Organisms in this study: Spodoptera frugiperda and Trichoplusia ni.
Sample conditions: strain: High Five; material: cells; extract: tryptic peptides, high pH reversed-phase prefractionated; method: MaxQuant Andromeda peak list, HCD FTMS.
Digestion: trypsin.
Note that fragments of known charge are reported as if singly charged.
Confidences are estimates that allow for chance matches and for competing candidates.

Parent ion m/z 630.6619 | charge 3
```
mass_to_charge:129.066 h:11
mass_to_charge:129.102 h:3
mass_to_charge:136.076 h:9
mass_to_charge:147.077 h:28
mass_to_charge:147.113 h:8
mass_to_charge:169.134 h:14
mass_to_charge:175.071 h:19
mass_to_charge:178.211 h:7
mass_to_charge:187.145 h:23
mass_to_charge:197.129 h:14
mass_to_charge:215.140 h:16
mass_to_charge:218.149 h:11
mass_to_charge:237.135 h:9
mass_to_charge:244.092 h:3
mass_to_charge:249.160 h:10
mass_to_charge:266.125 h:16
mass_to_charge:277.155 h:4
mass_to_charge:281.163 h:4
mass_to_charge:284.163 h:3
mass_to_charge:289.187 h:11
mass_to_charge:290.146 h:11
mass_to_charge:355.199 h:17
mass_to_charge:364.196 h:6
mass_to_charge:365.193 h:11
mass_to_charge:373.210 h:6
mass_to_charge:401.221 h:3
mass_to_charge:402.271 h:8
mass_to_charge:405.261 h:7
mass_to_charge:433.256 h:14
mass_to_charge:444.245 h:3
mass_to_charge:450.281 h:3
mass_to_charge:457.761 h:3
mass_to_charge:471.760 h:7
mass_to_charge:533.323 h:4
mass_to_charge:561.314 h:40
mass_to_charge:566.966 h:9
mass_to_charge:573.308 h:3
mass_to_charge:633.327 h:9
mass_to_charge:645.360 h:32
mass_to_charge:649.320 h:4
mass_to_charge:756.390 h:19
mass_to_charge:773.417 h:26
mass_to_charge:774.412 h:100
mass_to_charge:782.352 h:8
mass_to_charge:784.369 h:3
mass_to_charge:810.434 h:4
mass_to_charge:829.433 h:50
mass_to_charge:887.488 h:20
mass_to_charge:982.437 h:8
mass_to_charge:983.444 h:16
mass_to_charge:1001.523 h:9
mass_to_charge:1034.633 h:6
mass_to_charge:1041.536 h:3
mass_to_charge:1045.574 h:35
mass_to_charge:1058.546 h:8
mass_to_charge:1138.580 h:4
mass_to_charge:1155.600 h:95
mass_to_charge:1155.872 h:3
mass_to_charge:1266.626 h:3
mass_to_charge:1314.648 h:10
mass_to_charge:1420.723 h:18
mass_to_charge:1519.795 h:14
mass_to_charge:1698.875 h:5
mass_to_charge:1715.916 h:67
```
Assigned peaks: 147.11 y1+ | 218.15 y2+ | 289.19 y3+ | 402.27 y4+ | 645.36 y6+ | 774.41 y7+ | 887.49 y8+ | 444.25 y8++ | 1001.52 y9+ | 1058.55 y10+ | 1155.60 y11+ | 1420.72 y13+ | 1519.80 y14+ | 1715.92 y16+ | 175.07 b2+ | 129.10 y1-H2O+ | 756.39 y7-H2O+ | 1041.54 y10-NH3+ | 1138.58 y11-NH3+ | 1266.63 y12-NH3+ | 633.33 y12-H2O++ | 1698.88 y16-NH3+ | 147.08 a2+ | 169.13 internal-PV-CO | 197.13 internal-PV | 237.14 internal-VH | 244.09 internal-EN | 266.13 internal-HQ | 284.16 internal-SPV | 365.19 internal-VHQ | 433.26 internal-PVVH | 561.31 internal-PVVHQ
What it could be:
  SSPVVHQPGNLENELAAK	99%
PTMs: none
Chemical formula: C81H132N24O28
Theoretical neutral mass: 1888.9643 Da
Matched intensity: 65%
Cleavages seen: 13 of 17
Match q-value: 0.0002
Protein: Homeobox protein cut-like (LOC113503083, A0A7E5WK19)
Species: Trichoplusia ni
Measured neutral mass: 1888.964 Da
Order taken from the database: P3-V4, H6-Q7, N13-E14